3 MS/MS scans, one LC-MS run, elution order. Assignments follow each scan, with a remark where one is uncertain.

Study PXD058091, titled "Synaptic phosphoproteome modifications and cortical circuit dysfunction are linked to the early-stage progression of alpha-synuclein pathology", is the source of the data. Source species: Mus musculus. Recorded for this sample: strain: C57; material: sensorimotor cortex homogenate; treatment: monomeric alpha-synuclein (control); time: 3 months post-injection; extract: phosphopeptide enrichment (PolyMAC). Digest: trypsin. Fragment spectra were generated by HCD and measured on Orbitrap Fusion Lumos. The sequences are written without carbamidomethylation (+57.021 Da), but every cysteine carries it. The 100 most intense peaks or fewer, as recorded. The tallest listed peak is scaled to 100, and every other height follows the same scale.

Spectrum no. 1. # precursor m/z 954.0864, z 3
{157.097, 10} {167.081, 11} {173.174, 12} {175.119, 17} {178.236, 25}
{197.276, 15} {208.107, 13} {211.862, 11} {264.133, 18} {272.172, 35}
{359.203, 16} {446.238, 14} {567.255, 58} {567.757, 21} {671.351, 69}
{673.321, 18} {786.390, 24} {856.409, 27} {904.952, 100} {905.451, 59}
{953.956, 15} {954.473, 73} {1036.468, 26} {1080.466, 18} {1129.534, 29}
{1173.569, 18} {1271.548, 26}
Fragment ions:
175.119  y1 +R
272.172  y2 +P
359.203  y3 +S
446.238  y4 +S
671.351  y6 +PQ
567.255  y10 2+
673.321  b6
786.390  b7 +I
856.409  b8-NH3
567.757  y10 2+ isotope
Assignment: KQAEDTISNASSQLSS(ph)PPTS(ph)PQSSPR
Assignment confidence: very low
Other possibilities: KQAEDTISNASSQLS(ph)SPPTS(ph)PQSSPR, very low; KQAEDTISNASS(ph)QLSSPPTS(ph)PQSSPR, very low; KQAEDTISNAS(ph)SQLSSPPTS(ph)PQSSPR, very low

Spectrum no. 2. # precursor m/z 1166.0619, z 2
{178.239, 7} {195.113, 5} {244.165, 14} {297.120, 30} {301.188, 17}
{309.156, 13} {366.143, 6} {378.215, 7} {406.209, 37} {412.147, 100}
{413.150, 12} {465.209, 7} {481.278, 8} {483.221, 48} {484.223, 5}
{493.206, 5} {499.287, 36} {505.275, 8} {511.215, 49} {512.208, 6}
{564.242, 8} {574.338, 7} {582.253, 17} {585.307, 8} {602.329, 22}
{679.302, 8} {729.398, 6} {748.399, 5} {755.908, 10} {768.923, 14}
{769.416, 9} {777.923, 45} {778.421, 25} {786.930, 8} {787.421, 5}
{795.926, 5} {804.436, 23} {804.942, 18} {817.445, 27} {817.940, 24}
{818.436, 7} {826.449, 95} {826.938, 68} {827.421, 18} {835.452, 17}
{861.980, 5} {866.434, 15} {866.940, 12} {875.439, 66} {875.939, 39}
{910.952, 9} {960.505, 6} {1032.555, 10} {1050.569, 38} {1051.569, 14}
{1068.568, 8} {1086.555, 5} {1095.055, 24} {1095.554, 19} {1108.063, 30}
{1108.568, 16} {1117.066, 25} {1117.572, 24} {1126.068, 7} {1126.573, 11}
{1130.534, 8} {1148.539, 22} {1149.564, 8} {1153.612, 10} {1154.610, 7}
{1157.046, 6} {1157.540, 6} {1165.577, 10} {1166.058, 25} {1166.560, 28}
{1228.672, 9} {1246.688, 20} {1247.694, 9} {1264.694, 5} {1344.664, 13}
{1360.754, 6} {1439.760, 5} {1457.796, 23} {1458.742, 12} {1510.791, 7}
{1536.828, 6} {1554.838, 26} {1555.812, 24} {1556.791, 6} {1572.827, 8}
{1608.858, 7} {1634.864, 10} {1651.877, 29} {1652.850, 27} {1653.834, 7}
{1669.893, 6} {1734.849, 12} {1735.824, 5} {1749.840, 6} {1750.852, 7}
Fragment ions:
244.165  y2 +PK
301.188  y3 +G
499.287  y5 +PT
1148.539  y10
1344.664  y12 +PV
875.439  y16 2+
910.952  y17 2+ +A
960.505  y18 2+ +V
297.120  b3 +(pyro)-QGQ
412.147  b4 +D
511.215  b5 +V
582.253  b6 +A
679.302  b7 +P
481.278  y5-H2O
1050.569  y10-H3PO4
1130.534  y10-H2O
1246.688  y12-H3PO4
1457.796  y14-H3PO4
729.398  y14-H3PO4 2+
1554.838  y15-H3PO4
777.923  y15-H3PO4 2+
1651.877  y16-H3PO4
826.449  y16-H3PO4 2+
866.434  y16-H2O 2+
861.980  y17-H3PO4 2+
493.206  b5-H2O
564.242  b6-H2O
1734.849  b17-H3PO4
483.221  a5
1117.066  parent-H3PO4 2+
1157.046  parent-H2O 2+
1166.058  parent 2+
195.113  internal PP
309.156  internal PPN
406.209  internal PPPN
505.275  internal PPNPV
602.329  internal PPPNPV
413.150  b4 isotope
484.223  a5 isotope
778.421  y15-H3PO4 2+ isotope
866.940  y16-H2O 2+ isotope
875.939  y16 2+ isotope
1051.569  y10-H3PO4 isotope
1117.572  parent-H3PO4 2+ isotope
1157.540  parent-H2O 2+ isotope
1166.560  parent 2+ isotope
1247.694  y12-H3PO4 isotope
Assignment: (pyro)-QGQDVAPPPNPVPQRTS(ph)PTGPK
Assignment confidence: fairly high

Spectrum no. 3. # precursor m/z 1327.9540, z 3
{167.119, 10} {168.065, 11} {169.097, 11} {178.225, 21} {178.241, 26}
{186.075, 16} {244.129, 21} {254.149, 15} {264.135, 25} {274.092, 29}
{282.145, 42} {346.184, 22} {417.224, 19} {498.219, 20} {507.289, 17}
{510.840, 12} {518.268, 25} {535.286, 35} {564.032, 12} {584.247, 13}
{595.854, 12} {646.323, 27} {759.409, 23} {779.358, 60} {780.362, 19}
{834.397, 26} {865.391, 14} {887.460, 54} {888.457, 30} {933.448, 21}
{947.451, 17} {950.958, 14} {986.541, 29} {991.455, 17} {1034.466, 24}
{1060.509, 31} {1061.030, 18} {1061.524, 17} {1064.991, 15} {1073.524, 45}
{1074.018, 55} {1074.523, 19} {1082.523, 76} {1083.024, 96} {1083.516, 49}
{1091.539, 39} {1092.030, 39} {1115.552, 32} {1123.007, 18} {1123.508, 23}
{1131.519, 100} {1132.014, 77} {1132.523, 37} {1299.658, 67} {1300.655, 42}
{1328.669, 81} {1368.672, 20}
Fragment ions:
346.184  y4
417.224  y5 +A
518.268  y6 +T
646.323  y7 +Q
759.409  y8 +L
887.460  y9 +Q
986.541  y10 +V
1299.658  y13 +PSE
1034.466  y20 2+
1131.519  y22 2+ +PP
1368.672  y14-H3PO4
1082.523  y22-H3PO4 2+
1123.007  y22-NH3 2+
264.135  a2
169.097  internal PA
254.149  internal PGV
282.145  internal SPP
498.219  internal PGVED
535.286  internal PPSPGV
888.457  y9 isotope
1083.024  y22-H3PO4 2+ isotope
1123.508  y22-NH3 2+ isotope
1132.014  y22 2+ isotope
1132.523  y22 2+ 2nd isotope
1300.655  y13 isotope
Assignment: QYLNSPPSPGVEDPAPAPPSPGVCTS(ph)PSEVQLQTAGGGR
Assignment confidence: medium
Other possibilities: QYLNSPPSPGVEDPAPAPPS(ph)PGVCTSPSEVQLQTAGGGR, very low